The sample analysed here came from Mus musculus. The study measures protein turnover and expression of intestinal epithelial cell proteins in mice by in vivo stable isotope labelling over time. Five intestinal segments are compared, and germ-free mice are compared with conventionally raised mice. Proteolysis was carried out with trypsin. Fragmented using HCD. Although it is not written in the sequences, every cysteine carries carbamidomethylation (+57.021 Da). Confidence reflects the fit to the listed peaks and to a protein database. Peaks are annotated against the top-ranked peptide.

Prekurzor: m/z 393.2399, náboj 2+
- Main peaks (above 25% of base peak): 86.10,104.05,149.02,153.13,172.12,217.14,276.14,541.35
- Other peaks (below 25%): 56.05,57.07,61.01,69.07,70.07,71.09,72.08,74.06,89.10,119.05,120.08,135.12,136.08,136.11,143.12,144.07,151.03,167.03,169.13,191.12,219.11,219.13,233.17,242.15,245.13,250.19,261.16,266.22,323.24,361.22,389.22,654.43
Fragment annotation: 153.13 (y1), 266.22 (y2), 323.24 (y3), 541.35 (y5), 654.43 (y6), 245.13 (b2), 135.12 (y1-H2O), 136.11 (y1-NH3), 217.14 (a2), 191.12 (int(FA-CO)), 219.11 (int(FA)), 233.17 (int(IF-CO)), 242.15 (int(AGI)), 261.16 (int(IF)), 276.14 (int(FAG)), 389.22 (int(IFAG)), 86.10 (immonium L/I), 104.05 (immonium M), 120.08 (immonium F)
Rank 1: MIFAGIK[+6.0201]
Conf.: 99%
Calculated monoisotopic mass: 784.4613 Da | Explained intensity: 68% | Cleavages seen: 5 of 6 | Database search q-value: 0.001 | Precursor neutral mass: 784.465 Da | Order not fixed by the main ion series: F3-A4